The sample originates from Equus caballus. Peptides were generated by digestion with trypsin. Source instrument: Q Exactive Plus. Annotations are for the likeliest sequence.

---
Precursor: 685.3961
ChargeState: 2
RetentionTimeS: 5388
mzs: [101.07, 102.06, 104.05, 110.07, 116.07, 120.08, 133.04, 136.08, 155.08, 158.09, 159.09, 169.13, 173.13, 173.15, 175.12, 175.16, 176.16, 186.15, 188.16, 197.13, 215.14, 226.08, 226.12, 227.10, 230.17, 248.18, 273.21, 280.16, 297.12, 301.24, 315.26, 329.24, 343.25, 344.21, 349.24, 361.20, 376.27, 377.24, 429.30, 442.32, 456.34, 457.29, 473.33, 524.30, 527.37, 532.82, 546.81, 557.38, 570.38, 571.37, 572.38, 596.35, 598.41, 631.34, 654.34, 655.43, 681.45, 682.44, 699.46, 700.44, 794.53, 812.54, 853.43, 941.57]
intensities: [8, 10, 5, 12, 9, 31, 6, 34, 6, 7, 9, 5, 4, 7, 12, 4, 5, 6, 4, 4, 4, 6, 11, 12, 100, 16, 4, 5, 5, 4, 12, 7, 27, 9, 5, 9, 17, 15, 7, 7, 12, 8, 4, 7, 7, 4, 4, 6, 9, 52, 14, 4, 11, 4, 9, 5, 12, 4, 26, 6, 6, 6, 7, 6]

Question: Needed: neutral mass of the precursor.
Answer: 1368.778 Da, which is the difference m/z − 1.00728 multiplied by 2.

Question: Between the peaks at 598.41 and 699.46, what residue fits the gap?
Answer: The residue matching the gap of 101.05 is threonine (T), residue mass 101.05.

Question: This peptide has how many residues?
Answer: The peptide has 11 residues.

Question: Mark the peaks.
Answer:
116.07 → y1
343.25 → b1
456.34 → b2
527.37 → b3
598.41 → b4
699.46 → b5
812.54 → b6
941.57 → b7
226.12 → y2-H2O
227.10 → y2-NH3
681.45 → b5-H2O
794.53 → b6-H2O
315.26 → a1
101.07 → imm(Q)
102.06 → imm(E)
230.17 → cleaved tag

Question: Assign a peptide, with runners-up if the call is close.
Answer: [TMT6plex]-IIAATIENAQP
How sure: 0.99